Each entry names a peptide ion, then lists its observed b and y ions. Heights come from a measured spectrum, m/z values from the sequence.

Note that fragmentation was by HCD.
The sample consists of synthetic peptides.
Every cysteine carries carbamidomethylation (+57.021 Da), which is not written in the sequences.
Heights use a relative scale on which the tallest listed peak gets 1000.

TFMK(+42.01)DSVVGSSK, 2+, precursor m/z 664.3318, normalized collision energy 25
147.113 : 30 <y1>,
234.145 : 70 <y2>,
249.123 : 540 <b2>,
321.177 : 50 <y3>,
378.198 : 270 <y4>,
380.164 : 80 <b3>,
474.753 : 50 <y9 2+>,
477.267 : 170 <y5>,
540.274 : 1000 <y10 2+>,
550.269 : 110 <b4>,
576.335 : 50 <y6>,
613.808 : 180 <y11 2+>,
663.367 : 170 <y7>,
665.296 : 60 <b5>,
752.328 : 10 <b6>,
778.394 : 520 <y8>,
851.397 : 40 <b7>,
948.500 : 470 <y9>,
950.465 : 40 <b8>,
1007.487 : 10 <b9>,
1079.540 : 660 <y10>,
1094.519 : 10 <b10>,
1226.609 : 10 <y11>

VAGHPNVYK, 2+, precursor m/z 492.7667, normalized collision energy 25
147.113 : 410 <y1>,
171.113 : 180 <b2>,
228.134 : 70 <b3>,
310.176 : 230 <y2>,
365.193 : 560 <b4>,
379.203 : 240 <y6 2+>,
407.714 : 830 <y7 2+>,
443.233 : 750 <y8 2+>,
620.340 : 1000 <y5>,
675.357 : 270 <b7>,
814.421 : 380 <y7>,
838.421 : 290 <b8>,
885.458 : 100 <y8>

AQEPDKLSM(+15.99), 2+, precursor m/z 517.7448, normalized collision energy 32
166.053 : 660 <y1>,
200.103 : 830 <b2>,
253.085 : 190 <y2>,
329.146 : 160 <b3>,
353.676 : 120 <y6 2+>,
366.169 : 40 <y3>,
494.264 : 90 <y4>,
609.291 : 80 <y5>,
706.344 : 1000 <y6>,
782.404 : 40 <b7>,
835.387 : 290 <y7>,
869.436 : 60 <b8>

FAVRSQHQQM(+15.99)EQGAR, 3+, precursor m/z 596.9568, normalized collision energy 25
175.119 : 111 <y1>,
219.113 : 125 <b2>,
303.178 : 153 <y3>,
354.161 : 42 <y6 2+>,
413.720 : 319 <b7 2+>,
418.190 : 42 <y7 2+>,
431.236 : 236 <y4>,
477.749 : 1000 <b8 2+>,
482.219 : 458 <y8 2+>,
541.778 : 528 <b9 2+>,
550.749 : 236 <y9 2+>,
560.279 : 278 <y5>,
615.296 : 208 <b10 2+>,
658.294 : 69 <y11 2+>,
679.817 : 250 <b11 2+>,
689.373 : 264 <b6>,
707.314 : 347 <y6>,
736.345 : 125 <y12 2+>,
743.846 : 111 <b12 2+>,
772.357 : 97 <b13 2+>,
785.879 : 264 <y13 2+>,
807.876 : 181 <b14 2+>,
821.397 : 83 <y14 2+>,
826.432 : 806 <b7>,
835.373 : 500 <y7>,
954.490 : 69 <b8>,
963.431 : 222 <y8>

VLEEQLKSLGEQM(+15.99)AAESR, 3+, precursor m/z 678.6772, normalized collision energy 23
213.160 : 344 <b2>,
262.151 : 82 <y2>,
340.655 : 33 <y6 2+>,
342.202 : 82 <b3>,
391.194 : 82 <y3>,
404.685 : 115 <y7 2+>,
462.231 : 115 <y4>,
469.206 : 33 <y8 2+>,
471.245 : 49 <b4>,
497.717 : 82 <y9 2+>,
533.268 : 180 <y5>,
554.259 : 33 <y10 2+>,
597.775 : 49 <y11 2+>,
599.304 : 49 <b5>,
613.835 : 49 <b11 2+>,
661.822 : 197 <y12 2+>,
677.864 : 82 <b12 2+>,
680.303 : 164 <y6>,
712.388 : 66 <b6>,
718.364 : 148 <y13 2+>,
751.382 : 98 <b13 2+>,
782.393 : 164 <y14 2+>,
786.901 : 49 <b14 2+>,
808.362 : 82 <y7>,
822.419 : 33 <b15 2+>,
840.483 : 33 <b7>,
846.915 : 312 <y15 2+>,
886.940 : 33 <b16 2+>,
911.436 : 1000 <y16 2+>,
927.515 : 49 <b8>,
967.978 : 148 <y17 2+>,
994.426 : 115 <y9>,
1040.599 : 66 <b9>,
1097.620 : 33 <b10>,
1194.542 : 16 <y11>,
1226.663 : 49 <b11>

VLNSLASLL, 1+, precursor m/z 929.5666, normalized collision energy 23
327.203 : 83 <b3>,
403.255 : 33 <y4>,
414.235 : 217 <b4>,
516.339 : 83 <y5>,
527.319 : 583 <b5>,
598.356 : 833 <b6>,
603.371 : 83 <y6>,
685.388 : 683 <b7>,
717.414 : 117 <y7>,
798.472 : 1000 <b8>

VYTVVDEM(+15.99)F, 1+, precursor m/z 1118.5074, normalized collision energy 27
166.086 : 26 <y1>,
263.139 : 299 <b2>,
313.122 : 662 <y2>,
364.187 : 922 <b3>,
442.164 : 234 <y3>,
463.255 : 1000 <b4>,
557.191 : 299 <y4>,
562.324 : 273 <b5>,
656.260 : 532 <y5>,
677.350 : 221 <b6>,
755.328 : 156 <y6>,
806.393 : 221 <b7>,
856.376 : 104 <y7>,
953.428 : 78 <b8>,
1019.439 : 13 <y8>

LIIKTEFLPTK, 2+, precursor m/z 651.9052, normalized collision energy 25
147.113 : 100 <y1>,
227.175 : 700 <b2>,
340.259 : 100 <b3>,
345.213 : 800 <y3>,
482.279 : 200 <y8 2+>,
538.821 : 1000 <y9 2+>,
595.363 : 200 <y10 2+>,
734.408 : 100 <y6>,
835.456 : 600 <y7>,
958.597 : 300 <b8>,
963.551 : 400 <y8>,
1076.635 : 400 <y9>

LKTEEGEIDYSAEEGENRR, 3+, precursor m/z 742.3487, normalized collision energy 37
175.119 : 200 <y1>,
223.135 : 50 <y3 2+>,
242.186 : 230 <b2>,
316.167 : 60 <y5 2+>,
331.220 : 20 <y2>,
343.234 : 50 <b3>,
380.688 : 70 <y6 2+>,
445.263 : 80 <y3>,
480.728 : 20 <y8 2+>,
524.244 : 60 <y9 2+>,
605.776 : 1000 <y10 2+>,
631.327 : 100 <y5>,
663.289 : 100 <y11 2+>,
719.831 : 170 <y12 2+>,
733.338 : 10 <b13 2+>,
760.370 : 60 <y6>,
784.353 : 50 <y13 2+>,
787.383 : 30 <b7>,
812.864 : 400 <y14 2+>,
877.385 : 290 <y15 2+>,
941.906 : 230 <y16 2+>,
960.449 : 20 <y8>,
992.430 : 860 <y17 2+>,
1047.481 : 40 <y9>,
1056.477 : 20 <y18 2+>,
1210.545 : 40 <y10>

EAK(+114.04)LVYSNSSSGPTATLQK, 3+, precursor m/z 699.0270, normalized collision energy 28
147.113 : 210 <y1>,
201.087 : 60 <b2>,
275.171 : 130 <y2>,
379.724 : 520 <y7 2+>,
388.255 : 140 <y3>,
408.235 : 140 <y8 2+>,
443.225 : 230 <b3>,
451.751 : 50 <y9 2+>,
453.240 : 30 <b7 2+>,
489.303 : 270 <y4>,
553.777 : 50 <b9 2+>,
556.309 : 110 <b4>,
560.340 : 230 <y5>,
655.377 : 300 <b5>,
661.388 : 220 <y6>,
720.852 : 60 <y14 2+>,
758.441 : 850 <y7>,
815.462 : 950 <y8>,
818.441 : 190 <b6>,
902.494 : 1000 <y9>,
905.473 : 100 <b7>,
947.997 : 50 <y17 2+>,
989.526 : 580 <y10>,
1076.558 : 240 <y11>,
1106.548 : 50 <b9>,
1190.601 : 80 <y12>,
1277.633 : 90 <y13>

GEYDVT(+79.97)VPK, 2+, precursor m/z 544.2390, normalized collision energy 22
147.113 : 40 <y1>,
187.071 : 710 <b2>,
244.166 : 430 <y2>,
343.234 : 70 <y3>,
350.135 : 140 <b3>,
451.207 : 900 <y7 2+>,
465.162 : 90 <b4>,
515.728 : 20 <y8 2+>,
524.248 : 150 <y4>,
564.230 : 100 <b5>,
623.316 : 160 <y5>,
738.343 : 510 <y6>,
844.312 : 20 <b7>,
901.407 : 1000 <y7>